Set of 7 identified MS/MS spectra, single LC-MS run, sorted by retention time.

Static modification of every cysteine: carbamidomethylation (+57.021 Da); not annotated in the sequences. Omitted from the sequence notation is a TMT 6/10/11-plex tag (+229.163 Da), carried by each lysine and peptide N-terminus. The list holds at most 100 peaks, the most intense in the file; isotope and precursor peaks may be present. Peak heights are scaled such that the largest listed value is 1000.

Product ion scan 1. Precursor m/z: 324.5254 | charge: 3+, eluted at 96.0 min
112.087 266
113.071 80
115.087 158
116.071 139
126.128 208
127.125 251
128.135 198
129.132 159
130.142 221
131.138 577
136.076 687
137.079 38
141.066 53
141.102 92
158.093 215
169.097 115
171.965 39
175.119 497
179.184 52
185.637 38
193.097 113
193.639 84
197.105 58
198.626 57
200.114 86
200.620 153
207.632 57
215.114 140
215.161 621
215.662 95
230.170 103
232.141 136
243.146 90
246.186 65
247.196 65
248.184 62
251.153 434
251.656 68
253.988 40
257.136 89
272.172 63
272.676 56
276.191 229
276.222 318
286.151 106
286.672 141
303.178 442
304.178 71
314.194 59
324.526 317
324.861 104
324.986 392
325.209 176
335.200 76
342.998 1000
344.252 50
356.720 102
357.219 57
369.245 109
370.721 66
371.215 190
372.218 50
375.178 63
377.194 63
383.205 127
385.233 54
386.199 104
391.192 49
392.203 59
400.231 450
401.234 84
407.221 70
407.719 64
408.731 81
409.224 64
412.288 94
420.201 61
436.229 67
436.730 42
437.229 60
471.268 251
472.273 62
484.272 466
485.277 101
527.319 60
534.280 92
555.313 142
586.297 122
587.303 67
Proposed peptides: {"RDAPAGR": "99%"}
Assigned peaks: 175.119 -> y1, 232.141 -> y2, 303.178 -> y3, 400.231 -> y4, 200.620 -> y4(2+), 471.268 -> y5, 586.297 -> y6, 193.639 -> b1(2+), 251.153 -> b2(2+), 286.672 -> b3(2+), 335.200 -> b4(2+), 370.721 -> b5(2+), 158.093 -> y1-NH3, 215.114 -> y2-NH3, 286.151 -> y3-NH3, 383.205 -> y4-NH3, 484.272 -> b2-NH3, 555.313 -> b3-NH3, 324.526 -> parent(3+), 112.087 -> R-NH3 immonium, 230.170 -> cleaved tag, 126.128 -> reporter ion, 127.125 -> reporter ion, 128.135 -> reporter ion, 129.132 -> reporter ion, 130.142 -> reporter ion, 131.138 -> reporter ion, 251.656 -> b2(2+) iso1, 304.178 -> y3 iso1, 324.861 -> parent(3+) iso1, 401.234 -> y4 iso1, 472.273 -> y5 iso1, 485.277 -> b2-NH3 iso1, 587.303 -> y6 iso1

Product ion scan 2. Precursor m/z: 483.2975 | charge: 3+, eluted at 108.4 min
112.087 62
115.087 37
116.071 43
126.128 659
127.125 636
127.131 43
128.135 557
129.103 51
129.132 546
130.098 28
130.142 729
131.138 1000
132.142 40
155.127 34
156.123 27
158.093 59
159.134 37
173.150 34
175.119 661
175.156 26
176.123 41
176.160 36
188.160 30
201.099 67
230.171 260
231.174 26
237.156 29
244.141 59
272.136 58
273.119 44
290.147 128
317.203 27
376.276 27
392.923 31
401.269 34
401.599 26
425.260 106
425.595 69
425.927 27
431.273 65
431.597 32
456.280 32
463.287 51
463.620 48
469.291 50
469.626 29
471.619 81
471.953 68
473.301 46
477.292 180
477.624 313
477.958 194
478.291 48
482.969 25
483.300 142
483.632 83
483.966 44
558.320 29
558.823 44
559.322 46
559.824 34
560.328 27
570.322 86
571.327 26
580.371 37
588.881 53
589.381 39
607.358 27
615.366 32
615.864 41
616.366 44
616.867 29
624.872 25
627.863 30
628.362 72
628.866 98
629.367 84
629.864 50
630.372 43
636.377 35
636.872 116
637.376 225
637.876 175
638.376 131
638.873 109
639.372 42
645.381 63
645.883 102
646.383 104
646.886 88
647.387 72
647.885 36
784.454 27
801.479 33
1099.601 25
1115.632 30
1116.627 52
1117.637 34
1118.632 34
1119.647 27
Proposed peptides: {"SRNLTKDR": "98%"}
Assigned peaks: 175.119 -> y1, 290.147 -> y2, 431.273 -> y5(2+), 317.203 -> b1, 473.301 -> b2, 237.156 -> b2(2+), 801.479 -> b5, 158.093 -> y1-NH3, 272.136 -> y2-H2O, 273.119 -> y2-NH3, 456.280 -> b2-NH3, 570.322 -> b3-NH3, 784.454 -> b5-NH3, 628.866 -> b7-NH3(2+), 477.292 -> parent-H2O(3+), 477.624 -> parent-NH3(3+), 483.300 -> parent(3+), 112.087 -> R-NH3 immonium, 230.171 -> cleaved tag, 126.128 -> reporter ion, 127.125 -> reporter ion, 127.131 -> reporter ion, 128.135 -> reporter ion, 129.132 -> reporter ion, 130.142 -> reporter ion, 131.138 -> reporter ion, 132.142 -> reporter ion iso1, 176.123 -> y1 iso1, 231.174 -> cleaved tag iso1, 477.958 -> parent-NH3(3+) iso1, 478.291 -> parent-NH3(3+) iso2, 483.632 -> parent(3+) iso1, 483.966 -> parent(3+) iso2, 571.327 -> b3-NH3 iso1, 629.367 -> b7-NH3(2+) iso1, 629.864 -> b7-NH3(2+) iso2

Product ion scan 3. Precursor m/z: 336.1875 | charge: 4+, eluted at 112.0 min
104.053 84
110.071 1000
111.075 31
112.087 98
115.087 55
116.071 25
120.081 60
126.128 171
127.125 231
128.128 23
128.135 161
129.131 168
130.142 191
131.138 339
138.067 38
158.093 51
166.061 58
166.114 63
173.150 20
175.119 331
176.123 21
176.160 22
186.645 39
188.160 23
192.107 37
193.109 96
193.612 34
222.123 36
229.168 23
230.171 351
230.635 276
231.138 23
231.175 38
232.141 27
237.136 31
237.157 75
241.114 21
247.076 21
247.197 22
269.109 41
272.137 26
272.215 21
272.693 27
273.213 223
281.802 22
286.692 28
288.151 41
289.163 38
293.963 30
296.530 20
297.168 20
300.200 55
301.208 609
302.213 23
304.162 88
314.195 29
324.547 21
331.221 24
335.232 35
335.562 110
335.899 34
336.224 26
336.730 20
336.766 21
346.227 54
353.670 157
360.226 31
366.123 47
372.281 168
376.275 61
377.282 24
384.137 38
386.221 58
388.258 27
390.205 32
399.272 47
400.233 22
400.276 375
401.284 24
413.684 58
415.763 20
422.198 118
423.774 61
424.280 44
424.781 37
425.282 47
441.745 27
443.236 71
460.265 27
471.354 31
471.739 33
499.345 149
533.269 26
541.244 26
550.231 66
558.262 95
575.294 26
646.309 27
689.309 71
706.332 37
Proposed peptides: {"AVVHMDERR": "99%"}
Assigned peaks: 175.119 -> y1, 331.221 -> y2, 166.114 -> y2(2+), 460.265 -> y3, 230.635 -> y3(2+), 575.294 -> y4, 288.151 -> y4(2+), 706.332 -> y5, 353.670 -> y5(2+), 422.198 -> y6(2+), 281.802 -> y6(3+), 301.208 -> b1, 400.276 -> b2, 499.345 -> b3, 158.093 -> y1-NH3, 314.195 -> y2-NH3, 443.236 -> y3-NH3, 222.123 -> y3-NH3(2+), 558.262 -> y4-NH3, 689.309 -> y5-NH3, 413.684 -> y6-NH3(2+), 273.213 -> a1, 372.281 -> a2, 471.354 -> a3, 237.136 -> int. VH, 241.114 -> int. HM-CO, 247.076 -> int. MD, 269.109 -> int. HM, 384.137 -> int. HMD, 104.053 -> M immonium, 110.071 -> H immonium, 112.087 -> R-NH3 immonium, 230.171 -> cleaved tag, 126.128 -> reporter ion, 127.125 -> reporter ion, 128.128 -> reporter ion, 128.135 -> reporter ion, 129.131 -> reporter ion, 130.142 -> reporter ion, 131.138 -> reporter ion, 111.075 -> H immonium iso1, 176.123 -> y1 iso1, 231.138 -> y3(2+) iso1, 231.175 -> cleaved tag iso1, 302.213 -> b1 iso1

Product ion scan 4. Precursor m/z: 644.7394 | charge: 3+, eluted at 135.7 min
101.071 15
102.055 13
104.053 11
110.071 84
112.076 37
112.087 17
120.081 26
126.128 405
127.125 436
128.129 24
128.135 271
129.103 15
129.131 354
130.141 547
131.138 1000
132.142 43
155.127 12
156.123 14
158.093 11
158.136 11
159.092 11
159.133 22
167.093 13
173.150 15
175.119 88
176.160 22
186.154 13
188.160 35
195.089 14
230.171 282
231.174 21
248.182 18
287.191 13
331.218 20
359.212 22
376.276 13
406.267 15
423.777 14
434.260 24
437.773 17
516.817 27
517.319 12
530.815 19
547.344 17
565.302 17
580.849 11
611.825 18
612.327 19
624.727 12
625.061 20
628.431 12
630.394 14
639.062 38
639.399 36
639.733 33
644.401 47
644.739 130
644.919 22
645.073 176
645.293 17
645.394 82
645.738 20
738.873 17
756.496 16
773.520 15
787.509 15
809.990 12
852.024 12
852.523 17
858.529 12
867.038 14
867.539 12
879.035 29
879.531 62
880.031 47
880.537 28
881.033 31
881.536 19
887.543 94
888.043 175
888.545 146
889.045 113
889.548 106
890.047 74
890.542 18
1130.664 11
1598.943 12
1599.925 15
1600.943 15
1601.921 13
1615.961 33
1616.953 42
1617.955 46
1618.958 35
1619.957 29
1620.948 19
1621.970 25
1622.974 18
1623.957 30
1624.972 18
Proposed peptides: {"EKGTWVQLKR": "99%"}
Assigned peaks: 175.119 -> y1, 773.520 -> y4, 787.509 -> y9(2+), 359.212 -> b1, 437.773 -> b4(2+), 530.815 -> b5(2+), 879.531 -> b9(2+), 158.093 -> y1-NH3, 628.431 -> y3-NH3, 756.496 -> y4-NH3, 331.218 -> a1, 639.062 -> parent-NH3(3+), 644.739 -> parent(3+), 101.071 -> Q immonium, 102.055 -> E immonium, 112.087 -> R-NH3 immonium, 159.092 -> W immonium, 230.171 -> cleaved tag, 126.128 -> reporter ion, 127.125 -> reporter ion, 128.129 -> reporter ion, 128.135 -> reporter ion, 129.131 -> reporter ion, 130.141 -> reporter ion, 131.138 -> reporter ion, 132.142 -> reporter ion iso1, 231.174 -> cleaved tag iso1, 639.399 -> parent-NH3(3+) iso1, 639.733 -> parent-NH3(3+) iso2, 645.073 -> parent(3+) iso1, 880.031 -> b9(2+) iso1, 880.537 -> b9(2+) iso2, 881.033 -> b9(2+) iso3

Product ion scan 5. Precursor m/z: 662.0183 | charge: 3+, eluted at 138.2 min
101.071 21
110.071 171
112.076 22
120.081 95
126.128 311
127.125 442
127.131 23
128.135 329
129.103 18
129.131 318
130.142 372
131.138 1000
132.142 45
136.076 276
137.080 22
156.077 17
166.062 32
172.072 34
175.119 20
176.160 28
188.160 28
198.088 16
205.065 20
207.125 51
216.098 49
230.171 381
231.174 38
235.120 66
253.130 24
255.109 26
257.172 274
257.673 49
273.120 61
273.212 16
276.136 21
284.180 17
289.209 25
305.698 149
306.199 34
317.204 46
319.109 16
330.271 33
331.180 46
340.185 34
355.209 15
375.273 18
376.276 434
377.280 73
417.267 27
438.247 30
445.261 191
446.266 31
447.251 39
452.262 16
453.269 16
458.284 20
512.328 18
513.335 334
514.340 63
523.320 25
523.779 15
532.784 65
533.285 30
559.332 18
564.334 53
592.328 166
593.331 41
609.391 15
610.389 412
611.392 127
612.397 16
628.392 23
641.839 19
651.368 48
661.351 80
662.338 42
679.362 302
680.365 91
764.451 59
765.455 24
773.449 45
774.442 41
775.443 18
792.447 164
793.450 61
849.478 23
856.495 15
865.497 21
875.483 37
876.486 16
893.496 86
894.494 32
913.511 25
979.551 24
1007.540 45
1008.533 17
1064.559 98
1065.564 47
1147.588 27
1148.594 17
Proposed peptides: {"SQFSLTNGM(ox)YPHK": "99%"}
Assigned peaks: 376.276 -> y1, 513.335 -> y2, 257.172 -> y2(2+), 610.389 -> y3, 305.698 -> y3(2+), 773.449 -> y4, 317.204 -> b1, 445.261 -> b2, 592.328 -> b3, 679.362 -> b4, 792.447 -> b5, 893.496 -> b6, 1007.540 -> b7, 1064.559 -> b8, 856.495 -> y5-CH4SO, 913.511 -> y6-CH4SO, 774.442 -> b5-H2O, 875.483 -> b6-H2O, 289.209 -> a1, 417.267 -> a2, 564.334 -> a3, 651.368 -> a4, 764.451 -> a5, 865.497 -> a6, 172.072 -> int. NG, 198.088 -> int. TN-H2O, 205.065 -> int. GM(ox), 207.125 -> int. PH-CO, 216.098 -> int. TN, 235.120 -> int. PH, 255.109 -> int. TNG-H2O, 273.120 -> int. TNG, 276.136 -> int. QF, 319.109 -> int. NGM(ox), 101.071 -> Q immonium, 110.071 -> H immonium, 120.081 -> F immonium, 136.076 -> Y immonium, 230.171 -> cleaved tag, 126.128 -> reporter ion, 127.125 -> reporter ion, 127.131 -> reporter ion, 128.135 -> reporter ion, 129.131 -> reporter ion, 130.142 -> reporter ion, 131.138 -> reporter ion, 132.142 -> reporter ion iso1, 137.080 -> Y immonium iso1, 231.174 -> cleaved tag iso1, 257.673 -> y2(2+) iso1, 306.199 -> y3(2+) iso1, 377.280 -> y1 iso1, 446.266 -> b2 iso1, 514.340 -> y2 iso1, 593.331 -> b3 iso1, 611.392 -> y3 iso1, 612.397 -> y3 iso2, 680.365 -> b4 iso1, 765.455 -> a5 iso1, 775.443 -> b5-H2O iso1, 793.450 -> b5 iso1, 876.486 -> b6-H2O iso1, 894.494 -> b6 iso1, 1065.564 -> b8 iso1

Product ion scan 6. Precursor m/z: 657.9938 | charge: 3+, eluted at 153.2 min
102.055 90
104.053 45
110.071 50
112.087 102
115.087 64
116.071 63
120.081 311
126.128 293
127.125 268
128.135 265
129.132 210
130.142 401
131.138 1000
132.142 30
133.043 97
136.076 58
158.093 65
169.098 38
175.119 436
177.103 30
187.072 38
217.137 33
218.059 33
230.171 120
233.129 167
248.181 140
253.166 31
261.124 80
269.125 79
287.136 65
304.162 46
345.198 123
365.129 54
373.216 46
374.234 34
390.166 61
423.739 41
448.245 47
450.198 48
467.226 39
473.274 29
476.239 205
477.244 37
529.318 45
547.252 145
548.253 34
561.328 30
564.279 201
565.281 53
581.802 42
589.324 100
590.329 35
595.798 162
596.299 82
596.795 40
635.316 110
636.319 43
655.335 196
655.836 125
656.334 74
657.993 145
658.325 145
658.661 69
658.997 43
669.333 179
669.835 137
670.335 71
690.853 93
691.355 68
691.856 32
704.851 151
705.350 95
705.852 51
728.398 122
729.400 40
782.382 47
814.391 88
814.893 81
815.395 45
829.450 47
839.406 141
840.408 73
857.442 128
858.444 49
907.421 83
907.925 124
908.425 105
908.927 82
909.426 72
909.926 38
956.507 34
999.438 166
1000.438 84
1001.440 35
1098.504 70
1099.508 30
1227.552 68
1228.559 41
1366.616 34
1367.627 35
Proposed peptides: {"DMIREVCGFAPYER": "99%"}
Assigned peaks: 175.119 -> y1, 304.162 -> y2, 467.226 -> y3, 564.279 -> y4, 635.316 -> y5, 782.382 -> y6, 839.406 -> y7, 999.438 -> y8, 1098.504 -> y9, 1227.552 -> y10, 814.391 -> y13(2+), 345.198 -> b1, 476.239 -> b2, 589.324 -> b3, 373.216 -> b4(2+), 595.798 -> b8(2+), 669.333 -> b9(2+), 704.851 -> b10(2+), 158.093 -> y1-NH3, 287.136 -> y2-NH3, 450.198 -> y3-NH3, 547.252 -> y4-NH3, 1366.616 -> y11-NH3, 728.398 -> b4-NH3, 857.442 -> b5-NH3, 956.507 -> b6-NH3, 448.245 -> a2, 561.328 -> a3, 657.993 -> parent(3+), 169.098 -> int. AP, 218.059 -> int. CG, 233.129 -> int. PY-CO, 261.124 -> int. PY, 365.129 -> int. CGF, 390.166 -> int. PYE, 102.055 -> E immonium, 104.053 -> M immonium, 112.087 -> R-NH3 immonium, 120.081 -> F immonium, 133.043 -> C(cam) immonium, 136.076 -> Y immonium, 230.171 -> cleaved tag, 126.128 -> reporter ion, 127.125 -> reporter ion, 128.135 -> reporter ion, 129.132 -> reporter ion, 130.142 -> reporter ion, 131.138 -> reporter ion, 132.142 -> reporter ion iso1, 477.244 -> b2 iso1, 548.253 -> y4-NH3 iso1, 565.281 -> y4 iso1, 590.329 -> b3 iso1, 596.299 -> b8(2+) iso1, 596.795 -> b8(2+) iso2, 636.319 -> y5 iso1, 658.325 -> parent(3+) iso1, 658.661 -> parent(3+) iso2, 658.997 -> parent(3+) iso3, 669.835 -> b9(2+) iso1, 670.335 -> b9(2+) iso2, 705.350 -> b10(2+) iso1, 705.852 -> b10(2+) iso2, 729.400 -> b4-NH3 iso1, 814.893 -> y13(2+) iso1, 815.395 -> y13(2+) iso2, 840.408 -> y7 iso1, 858.444 -> b5-NH3 iso1, 1000.438 -> y8 iso1, 1001.440 -> y8 iso2, 1099.508 -> y9 iso1, 1228.559 -> y10 iso1, 1367.627 -> y11-NH3 iso1

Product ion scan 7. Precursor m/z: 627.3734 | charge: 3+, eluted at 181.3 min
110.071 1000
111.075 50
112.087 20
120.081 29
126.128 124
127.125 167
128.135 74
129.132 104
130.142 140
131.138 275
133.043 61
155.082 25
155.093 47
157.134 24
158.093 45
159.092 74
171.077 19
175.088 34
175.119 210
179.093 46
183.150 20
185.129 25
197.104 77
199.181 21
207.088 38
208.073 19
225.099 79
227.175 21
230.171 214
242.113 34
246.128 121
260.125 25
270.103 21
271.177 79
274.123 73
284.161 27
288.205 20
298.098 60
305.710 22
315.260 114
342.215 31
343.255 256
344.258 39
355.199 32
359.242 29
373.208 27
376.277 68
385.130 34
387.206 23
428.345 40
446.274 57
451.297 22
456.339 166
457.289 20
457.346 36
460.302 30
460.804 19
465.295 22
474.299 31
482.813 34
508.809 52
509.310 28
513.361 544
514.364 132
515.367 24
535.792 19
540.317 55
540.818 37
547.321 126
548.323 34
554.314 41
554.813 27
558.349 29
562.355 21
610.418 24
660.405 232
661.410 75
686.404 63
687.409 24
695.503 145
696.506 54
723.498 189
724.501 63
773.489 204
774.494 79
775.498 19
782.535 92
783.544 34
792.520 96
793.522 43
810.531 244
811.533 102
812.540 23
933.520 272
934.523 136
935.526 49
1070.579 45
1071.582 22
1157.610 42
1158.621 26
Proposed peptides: {"LIGPLSHCILTSALR": "99%"}
Assigned peaks: 175.119 -> y1, 288.205 -> y2, 359.242 -> y3, 446.274 -> y4, 547.321 -> y5, 660.405 -> y6, 773.489 -> y7, 933.520 -> y8, 1070.579 -> y9, 535.792 -> y9(2+), 1157.610 -> y10, 343.255 -> b1, 456.339 -> b2, 513.361 -> b3, 610.418 -> b4, 723.498 -> b5, 810.531 -> b6, 474.299 -> b7(2+), 554.314 -> b8(2+), 158.093 -> y1-NH3, 271.177 -> y2-NH3, 342.215 -> y3-NH3, 792.520 -> b6-H2O, 465.295 -> b7-H2O(2+), 315.260 -> a1, 428.345 -> a2, 695.503 -> a5, 782.535 -> a6, 155.082 -> int. GP, 157.134 -> int. AL-CO, 185.129 -> int. AL, 197.104 -> int. SH-CO, 199.181 -> int. IL-CO, 207.088 -> int. SH-H2O, 225.099 -> int. SH, 227.175 -> int. IL, 242.113 -> int. TSA-H2O, 246.128 -> int. CI-CO, 260.125 -> int. TSA, 270.103 -> int. HC-CO, 274.123 -> int. CI, 298.098 -> int. HC, 355.199 -> int. GPLS, 373.208 -> int. LTSA, 385.130 -> int. SHC, 387.206 -> int. CIL, 110.071 -> H immonium, 112.087 -> R-NH3 immonium, 133.043 -> C(cam) immonium, 230.171 -> cleaved tag, 126.128 -> reporter ion, 127.125 -> reporter ion, 128.135 -> reporter ion, 129.132 -> reporter ion, 130.142 -> reporter ion, 131.138 -> reporter ion, 111.075 -> H immonium iso1, 344.258 -> b1 iso1, 457.346 -> b2 iso1, 514.364 -> b3 iso1, 515.367 -> b3 iso2, 548.323 -> y5 iso1, 554.813 -> b8(2+) iso1, 661.410 -> y6 iso1, 696.506 -> a5 iso1, 724.501 -> b5 iso1, 774.494 -> y7 iso1, 775.498 -> y7 iso2, 783.544 -> a6 iso1, 793.522 -> b6-H2O iso1, 811.533 -> b6 iso1, 812.540 -> b6 iso2, 934.523 -> y8 iso1, 935.526 -> y8 iso2, 1071.582 -> y9 iso1, 1158.621 -> y10 iso1

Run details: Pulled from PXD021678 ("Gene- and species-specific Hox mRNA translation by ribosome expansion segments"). organism=Mus musculus. The study asks how a stem-loop in the 5' UTR of mouse Hoxa9 mRNA recruits ribosomes through rRNA expansion segment ES9S. RNA-protein complexes were pulled down with 4xS1m-aptamer fusion RNAs (Hoxa9 elements P3 and P4 in C3H/10T1/2 cell lysate; Hoxa9 IRES180 and an unrelated viral IRES in E11.5 embryo lysate) against an aptamer-only control, and quantified by TMT 6plex. Sample conditions: strain: C3H/10T1/2; material: cell lysate; extract: 4xS1m aptamer RNA pulldown, RNase A eluate. Protease used: trypsin. Mass spectrometer: LTQ Orbitrap Elite. Fragmentation method: HCD.